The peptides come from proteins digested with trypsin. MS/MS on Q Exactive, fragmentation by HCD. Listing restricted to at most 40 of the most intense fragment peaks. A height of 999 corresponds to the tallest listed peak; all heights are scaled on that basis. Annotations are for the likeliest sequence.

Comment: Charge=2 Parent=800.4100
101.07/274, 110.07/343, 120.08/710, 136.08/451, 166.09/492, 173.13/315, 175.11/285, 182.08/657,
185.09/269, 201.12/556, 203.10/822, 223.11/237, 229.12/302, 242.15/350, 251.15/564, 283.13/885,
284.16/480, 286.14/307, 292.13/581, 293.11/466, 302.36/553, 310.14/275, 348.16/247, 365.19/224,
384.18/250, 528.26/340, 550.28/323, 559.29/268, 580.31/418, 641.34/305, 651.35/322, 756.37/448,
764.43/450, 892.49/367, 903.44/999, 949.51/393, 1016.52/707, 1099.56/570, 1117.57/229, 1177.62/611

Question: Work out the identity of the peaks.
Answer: imm. H (110.07), imm. F (120.08), imm. Y (136.08), internal TV-CO (173.13), internal TT-CO (175.11), y1 (182.08), internal TT-H2O (185.09), internal TV (201.12), internal TT (203.10), internal ID (229.12), b2 (251.15), y2 (283.13), b3 (365.19), y3 (384.18), b4 (528.26), b9-H2O++ (550.28), b9++ (559.29), b5 (641.34), b6 (756.37), b7 (903.44), b8 (1016.52), b9-H2O (1099.56), b9 (1117.57)

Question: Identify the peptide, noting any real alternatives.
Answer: IHNYIDFITVTTY (prob. 99%)

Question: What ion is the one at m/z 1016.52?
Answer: m/z 1016.52: b8, the first 8 residues (IHNYIDFI), charge 1+.

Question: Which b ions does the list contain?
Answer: b2, b3, b4, b5, b6, b7, b8 and b9.

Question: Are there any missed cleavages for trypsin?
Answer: Zero.

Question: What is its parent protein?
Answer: SulP family inorganic anion transporter (O6C86_09865, A0AAP3MBR8), residues 525 to 537 (other genes whose proteins hold it: 5).